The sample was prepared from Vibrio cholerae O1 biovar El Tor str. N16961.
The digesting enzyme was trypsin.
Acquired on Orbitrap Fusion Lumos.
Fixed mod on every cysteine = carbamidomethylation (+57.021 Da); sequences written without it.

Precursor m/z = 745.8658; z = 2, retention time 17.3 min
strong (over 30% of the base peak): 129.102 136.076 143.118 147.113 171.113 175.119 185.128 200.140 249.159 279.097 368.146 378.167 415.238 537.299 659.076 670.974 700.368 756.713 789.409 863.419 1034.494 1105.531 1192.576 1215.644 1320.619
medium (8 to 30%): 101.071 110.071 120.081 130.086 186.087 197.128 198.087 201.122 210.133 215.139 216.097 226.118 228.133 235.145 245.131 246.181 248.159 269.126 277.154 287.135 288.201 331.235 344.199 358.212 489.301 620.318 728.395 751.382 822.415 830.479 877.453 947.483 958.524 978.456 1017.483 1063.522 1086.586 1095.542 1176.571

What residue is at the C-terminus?
Lysine, i.e. K.

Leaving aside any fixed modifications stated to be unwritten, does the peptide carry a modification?
The answer is no.

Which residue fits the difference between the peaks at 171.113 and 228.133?
With a residue mass of 57.021, glycine (G) matches the gap of 57.020.

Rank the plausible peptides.
1. VAGSAAGNYYYQVK, confident

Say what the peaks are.
101.071 (imm(Q)); 129.102 (y1-H2O); 130.086 (y1-NH3); 136.076 (imm(Y)); 143.118 (a2); 147.113 (y1); 171.113 (b2); 198.087 (internal AGS-H2O); 200.140 (a3); 216.097 (internal AGS); 228.133 (b3); 246.181 (y2); 287.135 (internal AGSA); 537.299 (y4); 700.368 (y5); 863.419 (y6); 1034.494 (y8); 1105.531 (y9); 1176.571 (y10); 1320.619 (y12)

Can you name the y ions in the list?
y1, y2, y4, y5, y6, y8, y9, y10 and y12.